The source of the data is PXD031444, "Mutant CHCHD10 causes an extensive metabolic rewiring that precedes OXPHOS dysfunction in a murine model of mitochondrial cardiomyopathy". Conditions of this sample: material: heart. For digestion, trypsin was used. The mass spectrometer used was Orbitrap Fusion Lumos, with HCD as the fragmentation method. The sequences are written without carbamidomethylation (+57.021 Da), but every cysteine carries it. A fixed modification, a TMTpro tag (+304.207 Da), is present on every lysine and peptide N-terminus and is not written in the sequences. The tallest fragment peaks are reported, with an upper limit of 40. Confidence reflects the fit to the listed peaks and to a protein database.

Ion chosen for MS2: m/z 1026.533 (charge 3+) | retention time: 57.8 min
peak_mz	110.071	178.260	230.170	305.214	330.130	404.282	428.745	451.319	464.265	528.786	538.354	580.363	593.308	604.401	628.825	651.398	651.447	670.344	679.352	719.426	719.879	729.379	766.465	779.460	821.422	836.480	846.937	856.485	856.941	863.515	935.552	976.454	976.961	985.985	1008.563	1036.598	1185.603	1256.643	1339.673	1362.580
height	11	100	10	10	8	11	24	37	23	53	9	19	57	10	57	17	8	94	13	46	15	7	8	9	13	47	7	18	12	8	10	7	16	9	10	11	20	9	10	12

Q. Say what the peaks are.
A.
y1	451.319
y2	580.363
y3	651.398
y4	779.460
y5	836.480
y6	935.552
y7	1036.598
b1	404.282
b3	604.401
b4	719.426
b5	856.485
b5(2+)	428.745
b6(2+)	464.265
b7(2+)	528.786
b8	1185.603
b8(2+)	593.308
b9	1256.643
b9(2+)	628.825
b10(2+)	679.352
b13(2+)	821.422
b14(2+)	856.941
b16(2+)	985.985
b10-H2O	1339.673
b10-H2O(2+)	670.344
b11-H2O(2+)	719.879
internal AEE	330.130
Imm-H	110.071
tag ion	305.214

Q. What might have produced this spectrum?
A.
* VTVDHAEEATVGQAEEATVGQAEK [0.99]

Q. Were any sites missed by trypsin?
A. None were missed.

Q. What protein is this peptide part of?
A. A-kinase anchor protein 5 (Akap5, D3YVF0), residues 539 to 562.

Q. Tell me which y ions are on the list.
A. y1, y2, y3, y4, y5, y6 and y7.

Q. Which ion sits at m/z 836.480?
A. The ion y5 accounts for m/z 836.480: the last 5 residues (GQAEK), charge 1+.